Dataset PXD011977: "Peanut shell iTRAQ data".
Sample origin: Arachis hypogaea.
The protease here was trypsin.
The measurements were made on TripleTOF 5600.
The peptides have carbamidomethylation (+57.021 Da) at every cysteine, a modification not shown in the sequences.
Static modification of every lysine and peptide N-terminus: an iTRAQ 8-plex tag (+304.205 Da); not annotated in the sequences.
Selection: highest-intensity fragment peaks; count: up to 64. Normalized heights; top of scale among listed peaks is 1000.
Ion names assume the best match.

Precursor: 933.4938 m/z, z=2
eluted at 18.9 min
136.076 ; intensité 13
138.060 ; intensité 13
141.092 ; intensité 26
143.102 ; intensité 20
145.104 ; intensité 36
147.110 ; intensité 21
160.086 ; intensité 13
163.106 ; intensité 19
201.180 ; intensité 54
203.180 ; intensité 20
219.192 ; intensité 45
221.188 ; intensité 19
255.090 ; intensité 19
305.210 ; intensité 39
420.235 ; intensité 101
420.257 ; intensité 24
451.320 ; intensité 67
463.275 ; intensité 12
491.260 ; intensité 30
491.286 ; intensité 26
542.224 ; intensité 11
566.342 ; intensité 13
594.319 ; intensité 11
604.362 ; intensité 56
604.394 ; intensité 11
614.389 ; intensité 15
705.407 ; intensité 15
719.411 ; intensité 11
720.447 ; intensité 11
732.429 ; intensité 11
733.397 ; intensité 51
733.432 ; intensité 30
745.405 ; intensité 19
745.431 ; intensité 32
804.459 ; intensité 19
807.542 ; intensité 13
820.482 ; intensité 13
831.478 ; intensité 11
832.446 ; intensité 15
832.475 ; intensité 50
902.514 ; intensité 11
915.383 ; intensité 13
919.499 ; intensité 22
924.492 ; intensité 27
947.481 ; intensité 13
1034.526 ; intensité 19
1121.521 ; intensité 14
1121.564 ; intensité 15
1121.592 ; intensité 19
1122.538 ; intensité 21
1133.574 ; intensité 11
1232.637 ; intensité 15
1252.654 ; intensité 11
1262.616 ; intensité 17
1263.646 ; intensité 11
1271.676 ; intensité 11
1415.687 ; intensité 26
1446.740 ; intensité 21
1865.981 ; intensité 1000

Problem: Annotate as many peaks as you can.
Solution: 136.076 -> Y immonium | 420.235 -> b1 | 451.320 -> y1 | 463.275 -> a2 | 491.286 -> b2 | 604.362 -> b3 | 614.389 -> y2 | 705.407 -> a4 | 733.397 -> b4 | 745.431 -> y3 | 832.475 -> b5 | 919.499 -> b6 | 924.492 -> precursor-H2O 2+ | 947.481 -> y5 | 1034.526 -> y6 | 1121.564 -> b8 | 1133.574 -> y7 | 1262.616 -> y8 | 1415.687 -> b10 | 1446.740 -> y10 | 1865.981 -> precursor

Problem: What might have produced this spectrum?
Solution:
1. DALEVSSDMYK [high, 99%]

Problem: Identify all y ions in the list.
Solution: y1, y2, y3, y5, y6, y7, y8 and y10.

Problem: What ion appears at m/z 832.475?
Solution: m/z 832.475 is assigned as b5, that is, the first 5 residues (DALEV), charge 1+.

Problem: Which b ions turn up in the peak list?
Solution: b1, b2, b3, b4, b5, b6, b8 and b10.

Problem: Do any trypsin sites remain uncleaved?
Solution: No missed cleavages.